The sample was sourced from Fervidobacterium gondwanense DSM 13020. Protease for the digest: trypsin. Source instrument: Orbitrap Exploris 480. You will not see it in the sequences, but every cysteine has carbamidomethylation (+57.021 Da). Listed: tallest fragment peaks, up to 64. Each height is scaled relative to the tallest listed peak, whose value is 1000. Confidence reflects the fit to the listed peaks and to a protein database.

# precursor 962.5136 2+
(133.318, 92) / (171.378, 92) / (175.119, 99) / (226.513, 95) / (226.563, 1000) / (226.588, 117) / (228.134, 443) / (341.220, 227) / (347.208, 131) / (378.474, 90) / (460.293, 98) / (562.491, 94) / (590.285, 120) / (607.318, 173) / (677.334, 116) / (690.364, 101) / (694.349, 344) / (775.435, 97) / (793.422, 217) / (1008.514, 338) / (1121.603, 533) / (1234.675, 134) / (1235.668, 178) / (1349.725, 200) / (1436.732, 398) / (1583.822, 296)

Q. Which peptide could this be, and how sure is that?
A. {"GGIIFSDIINTVSPTYAR": 0.99}

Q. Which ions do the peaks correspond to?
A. 175.12 -> y1; 607.32 -> y5; 694.35 -> y6; 793.42 -> y7; 1008.51 -> y9; 1121.60 -> y10; 1234.68 -> y11; 1349.73 -> y12; 1436.73 -> y13; 1583.82 -> y14; 228.13 -> b3; 341.22 -> b4; 590.29 -> y5-NH3; 677.33 -> y6-NH3; 1235.67 -> y11 13C

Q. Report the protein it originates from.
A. Glycogen synthase (glgA, A0A1M7T4Q8), residues 209 to 226.

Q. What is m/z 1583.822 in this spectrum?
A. At m/z 1583.822: y14, corresponding to the last 14 residues (FSDIINTVSPTYAR), charge 1+.

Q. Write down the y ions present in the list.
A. y1, y5, y6, y7, y9, y10, y11, y12, y13 and y14.